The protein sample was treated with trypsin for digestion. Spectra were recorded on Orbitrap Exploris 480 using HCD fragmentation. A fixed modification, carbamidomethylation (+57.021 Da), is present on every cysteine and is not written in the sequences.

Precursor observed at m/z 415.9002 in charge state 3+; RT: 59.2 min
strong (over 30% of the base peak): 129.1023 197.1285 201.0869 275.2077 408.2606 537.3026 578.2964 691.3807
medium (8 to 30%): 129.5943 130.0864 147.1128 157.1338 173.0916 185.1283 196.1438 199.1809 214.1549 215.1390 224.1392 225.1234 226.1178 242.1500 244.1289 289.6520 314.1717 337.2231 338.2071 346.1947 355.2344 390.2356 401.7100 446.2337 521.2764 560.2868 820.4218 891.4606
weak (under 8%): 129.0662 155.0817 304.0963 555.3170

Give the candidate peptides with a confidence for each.
QLIAELGMDKK
P(correct): 0.99
Alternative assignments: none

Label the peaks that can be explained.
* 129.1023 = y1-H2O
* 129.5943 = y2-NH3++
* 130.0864 = y1-NH3
* 147.1128 = y1
* 157.1338 = internal-IA-CO
* 173.0916 = internal-AE-CO
* 185.1283 = internal-IA
* 201.0869 = internal-AE
* 214.1549 = a2
* 224.1392 = b2-H2O
* 225.1234 = b2-NH3
* 242.1500 = b2
* 244.1289 = internal-DK
* 275.2077 = y2
* 289.6520 = y5++
* 304.0963 = internal-GMD
* 314.1717 = internal-IAE
* 337.2231 = b3-H2O
* 338.2071 = b3-NH3
* 346.1947 = y6++
* 355.2344 = b3
* 390.2356 = y3
* 401.7100 = y7-H2O++
* 408.2606 = b4-H2O
* 446.2337 = y8++
* 521.2764 = y4
* 537.3026 = b5-H2O
* 555.3170 = b5
* 560.2868 = y5-H2O
* 578.2964 = y5
* 691.3807 = y6
* 820.4218 = y7
* 891.4606 = y8

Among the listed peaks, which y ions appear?
y1, y2, y3, y4, y5, y6, y7 and y8.

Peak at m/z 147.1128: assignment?
m/z 147.1128 is identified as y1, representing the last residue (K), charge 1+.

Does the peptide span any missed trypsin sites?
1 missed: after K10.